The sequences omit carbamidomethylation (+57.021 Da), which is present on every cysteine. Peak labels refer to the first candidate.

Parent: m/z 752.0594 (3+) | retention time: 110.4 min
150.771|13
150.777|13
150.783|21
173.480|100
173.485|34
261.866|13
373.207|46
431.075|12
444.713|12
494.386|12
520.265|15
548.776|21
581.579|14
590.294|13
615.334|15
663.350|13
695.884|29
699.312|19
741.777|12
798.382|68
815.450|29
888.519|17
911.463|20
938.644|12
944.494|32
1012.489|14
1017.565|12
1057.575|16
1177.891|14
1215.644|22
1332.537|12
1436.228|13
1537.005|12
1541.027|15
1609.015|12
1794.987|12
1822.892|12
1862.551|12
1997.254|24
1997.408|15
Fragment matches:
373.207: y(3)
615.334: y(5)
815.450: y(7)
944.494: y(8)
1057.575: y(9)
1215.644: y(11)
699.312: b(6)
798.382: b(7)
911.463: b(8)
520.265: b(9)++
548.776: b(10)++
663.350: y(12)-H2O++
590.294: b(11)-H2O++
Sequence: M[+15.9949]SHVVEVIQGTIESIELPEK - 99%
Formula: C98H164N24O34S
Matched intensity: 40%
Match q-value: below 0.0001
Organism: Chlamydomonas reinhardtii
Measured neutral mass: 2253.156 Da
Residues the ladder does not order: M1-E6, S14-I15, E16-L17, P18-K20

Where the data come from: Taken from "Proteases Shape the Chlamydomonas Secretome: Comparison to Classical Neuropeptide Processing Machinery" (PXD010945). Taxon: Chlamydomonas reinhardtii. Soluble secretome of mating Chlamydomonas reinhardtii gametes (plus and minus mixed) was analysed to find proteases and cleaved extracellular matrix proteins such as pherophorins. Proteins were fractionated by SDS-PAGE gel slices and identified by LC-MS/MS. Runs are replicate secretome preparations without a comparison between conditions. The sample: material: soluble secretome of mating gametes; extract: SDS-PAGE gel slice, tryptic digest. Proteins were subjected to digestion with trypsin. Instrument: Orbitrap Fusion, HCD.